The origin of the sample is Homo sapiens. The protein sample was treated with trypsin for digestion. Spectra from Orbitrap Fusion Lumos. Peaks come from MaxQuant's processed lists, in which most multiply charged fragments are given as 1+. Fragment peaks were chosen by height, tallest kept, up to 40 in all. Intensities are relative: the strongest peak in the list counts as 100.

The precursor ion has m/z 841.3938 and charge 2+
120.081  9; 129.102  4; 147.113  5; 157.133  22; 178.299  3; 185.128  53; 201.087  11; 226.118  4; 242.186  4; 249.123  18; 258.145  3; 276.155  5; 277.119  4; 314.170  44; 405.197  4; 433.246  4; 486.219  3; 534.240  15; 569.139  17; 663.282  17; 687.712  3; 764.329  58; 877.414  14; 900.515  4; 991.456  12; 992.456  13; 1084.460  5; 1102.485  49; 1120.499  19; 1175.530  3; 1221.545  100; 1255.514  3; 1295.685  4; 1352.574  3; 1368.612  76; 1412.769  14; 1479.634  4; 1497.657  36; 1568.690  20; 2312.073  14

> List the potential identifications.
#1 IAEFTT(fo)NLTEEEEK	probable, 90%

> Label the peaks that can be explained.
y1 = 147.113, y2 = 276.155, y3 = 405.197, y4 = 534.240, y5 = 663.282, y6 = 764.329, y7 = 877.414, y8 = 991.456, y9 = 1120.499, y10 = 1221.545, y11 = 1368.612, y12 = 1497.657, y13 = 1568.690, b2 = 185.128, b3 = 314.170, y1-H2O = 129.102, y2-H2O = 258.145, y9-H2O = 1102.485, y12-H2O = 1479.634, a2 = 157.133, internal AE = 201.087, internal FT = 249.123, internal EF = 277.119, F immonium = 120.081, y8 isotope = 992.456

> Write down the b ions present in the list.
b2 and b3.

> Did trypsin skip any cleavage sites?
Missed sites: 0.